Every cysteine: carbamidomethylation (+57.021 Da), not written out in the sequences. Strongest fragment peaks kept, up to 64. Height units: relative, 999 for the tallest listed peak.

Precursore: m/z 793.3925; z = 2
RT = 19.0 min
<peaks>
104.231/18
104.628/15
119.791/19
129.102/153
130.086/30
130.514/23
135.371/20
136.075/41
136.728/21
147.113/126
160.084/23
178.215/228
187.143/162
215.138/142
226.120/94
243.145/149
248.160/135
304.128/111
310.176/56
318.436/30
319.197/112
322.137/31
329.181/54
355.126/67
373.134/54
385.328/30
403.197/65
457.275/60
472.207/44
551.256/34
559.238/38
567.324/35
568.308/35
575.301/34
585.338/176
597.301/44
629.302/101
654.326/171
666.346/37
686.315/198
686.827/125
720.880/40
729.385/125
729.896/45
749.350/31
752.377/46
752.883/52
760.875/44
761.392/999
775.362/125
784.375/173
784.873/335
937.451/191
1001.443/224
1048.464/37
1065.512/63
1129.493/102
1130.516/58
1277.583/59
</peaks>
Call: TLNKQGMM(ox)M(ox)SIATK
Est. probability: 55%
Alternatives: TLNKQGM(ox)MM(ox)SIATK - 35%; TLNKQGM(ox)M(ox)MSIATK - 5%
Measured neutral mass: 1584.770 Da
Ions assigned (first sequence): p-CH4SO++ = 761.39, p-NH3++ = 784.87, y9 = 1001.44, y9-CH4SO = 937.45, b5 = 585.34, a2 = 187.14, y1-H2O = 129.10, b2 = 215.14, y2 = 248.16, y1 = 147.11, y3 = 319.20, y10 = 1129.49, y11++ = 629.30, y10-CH4SO = 1065.51, b4 = 457.28, b3 = 329.18, y11-CH4SO++ = 597.30, y6 = 666.35, b5-NH3 = 568.31, b5-H2O = 567.32, y1-NH3 = 130.09

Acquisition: Recorded for this sample: run type: standard; material: synthetic tryptic peptide pool. Instrument: Orbitrap Fusion ETD, HCD. These are synthetic peptides, not a digest.